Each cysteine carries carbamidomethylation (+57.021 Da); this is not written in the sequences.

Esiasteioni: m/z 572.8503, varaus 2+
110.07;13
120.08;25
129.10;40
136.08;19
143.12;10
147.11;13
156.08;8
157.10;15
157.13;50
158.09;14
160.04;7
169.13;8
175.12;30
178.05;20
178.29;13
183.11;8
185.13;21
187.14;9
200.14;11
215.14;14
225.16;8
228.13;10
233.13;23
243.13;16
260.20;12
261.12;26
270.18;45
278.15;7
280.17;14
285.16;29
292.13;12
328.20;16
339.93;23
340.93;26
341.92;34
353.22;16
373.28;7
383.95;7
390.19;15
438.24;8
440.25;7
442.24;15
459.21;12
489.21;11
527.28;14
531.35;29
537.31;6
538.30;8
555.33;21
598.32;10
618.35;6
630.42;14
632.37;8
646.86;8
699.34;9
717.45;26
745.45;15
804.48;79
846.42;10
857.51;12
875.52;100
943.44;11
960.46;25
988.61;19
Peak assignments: [(147.11, "y1"), (260.20, "y2"), (373.28, "y3"), (531.35, "y5"), (630.42, "y6"), (717.45, "y7"), (804.48, "y8"), (875.52, "y9"), (988.61, "y10"), (157.10, "b2"), (270.18, "b3"), (857.51, "y9-18"), (129.10, "a2")]
Best hit: GVIASSVGTILK
Conf.: secure, 99%
Other candidates: n/a
Mods: none | Elemental formula: C51H93N13O16 | Theoretical neutral mass: 1143.6863 Da | Mass error: -0.2 ppm | Explained intensity: 35% | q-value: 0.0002 | From protein: CTP synthase 1 (Ctps1, P70698) | Location: 17-28 | Observed mass: 1143.686 Da | Stretches of unproven order: G1-V2, G8-T9

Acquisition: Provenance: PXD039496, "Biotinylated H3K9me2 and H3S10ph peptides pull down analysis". Species: Mus musculus. Mouse spermatogonial stem cells were differentiated in vitro for 48 h by co-culture with testicular somatic cells, and lysates were used for pull-down with biotinylated histone H3 peptides. Unmodified H3, H3K9me2 and H3S10ph peptide baits (three replicates each) were compared to identify modification-specific binding proteins. Proteins were proteolysed with trypsin. Instrument = Orbitrap Fusion Lumos. Fragments with a clear isotope pattern were recalculated as singly charged ions.